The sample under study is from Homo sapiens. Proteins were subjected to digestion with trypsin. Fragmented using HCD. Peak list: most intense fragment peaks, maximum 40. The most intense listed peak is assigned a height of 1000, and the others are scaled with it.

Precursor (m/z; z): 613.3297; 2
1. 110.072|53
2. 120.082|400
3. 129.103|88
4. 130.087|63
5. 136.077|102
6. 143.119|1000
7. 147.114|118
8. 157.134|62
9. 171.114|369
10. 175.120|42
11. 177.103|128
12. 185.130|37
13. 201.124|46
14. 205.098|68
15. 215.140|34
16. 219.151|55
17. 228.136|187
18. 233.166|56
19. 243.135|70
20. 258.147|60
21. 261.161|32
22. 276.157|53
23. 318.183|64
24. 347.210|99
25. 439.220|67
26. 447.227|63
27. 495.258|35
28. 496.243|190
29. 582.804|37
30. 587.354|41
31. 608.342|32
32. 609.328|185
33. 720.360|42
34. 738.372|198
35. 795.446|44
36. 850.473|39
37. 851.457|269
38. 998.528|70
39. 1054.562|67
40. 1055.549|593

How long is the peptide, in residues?
Residues: 11.

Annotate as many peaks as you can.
{"y1": 147.114, "y2": 276.157, "y3": 439.220, "y4": 496.243, "y5": 609.328, "y6": 738.372, "y7": 851.457, "y8": 998.528, "y9": 1055.549, "b2": 171.114, "b3": 228.136, "y1-18": 129.103, "y1-17": 130.087, "y2-18": 258.147, "y6-18": 720.360, "a2": 143.119, "int GF-28": 177.103, "int GF": 205.098, "int LE-28": 215.140, "int FL-28": 233.166, "int LE": 243.135, "int FL": 261.161, "int GFL": 318.183, "int GFLE": 447.227, "immonium F": 120.082, "immonium Y": 136.077}

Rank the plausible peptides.
AVGFLEIGYQ(deam)K
How sure: near certain, 99%